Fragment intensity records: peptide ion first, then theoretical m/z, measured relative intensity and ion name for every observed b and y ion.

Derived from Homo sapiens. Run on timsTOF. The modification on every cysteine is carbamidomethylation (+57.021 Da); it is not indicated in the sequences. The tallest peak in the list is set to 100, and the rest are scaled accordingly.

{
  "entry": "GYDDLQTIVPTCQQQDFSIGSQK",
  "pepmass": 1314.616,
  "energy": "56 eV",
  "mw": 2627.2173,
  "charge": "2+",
  "mz_array": [619.341, 692.289, 766.409, 793.336, 881.436, 1005.489, 1623.743],
  "intensity_array": [63, 100, 32, 76, 63, 94, 62],
  "annotation": ["y6", "b6", "y7", "b7", "y8", "b9", "y14"]
}

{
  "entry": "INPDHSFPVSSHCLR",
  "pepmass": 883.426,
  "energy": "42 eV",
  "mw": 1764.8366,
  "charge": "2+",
  "mz_array": [440.214, 585.293, 664.305, 672.325, 759.357, 811.373, 955.478, 1007.495, 1102.546, 1326.637],
  "intensity_array": [76, 93, 100, 70, 24, 64, 79, 73, 82, 74],
  "annotation": ["b4", "y4", "b6", "y5", "y6", "b7", "y8", "b9", "y9", "y11"]
}

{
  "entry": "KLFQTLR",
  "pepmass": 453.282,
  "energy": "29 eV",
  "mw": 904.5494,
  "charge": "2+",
  "mz_array": [242.186, 288.203, 389.251, 389.255, 517.309, 517.313, 664.378, 777.462],
  "intensity_array": [25, 38, 32, 43, 65, 25, 91, 100],
  "annotation": ["b2", "y2", "y3", "b3", "y4", "b4", "y5", "y6"]
}

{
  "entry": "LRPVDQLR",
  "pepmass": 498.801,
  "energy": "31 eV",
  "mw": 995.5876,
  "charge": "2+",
  "mz_array": [270.192, 288.203, 416.262, 466.314, 531.289, 581.341, 630.357, 709.399, 727.410, 822.483],
  "intensity_array": [15, 23, 41, 12, 13, 46, 25, 31, 100, 6],
  "annotation": ["b2", "y2", "y3", "b4", "y4", "b5", "y5", "b6", "y6", "b7"]
}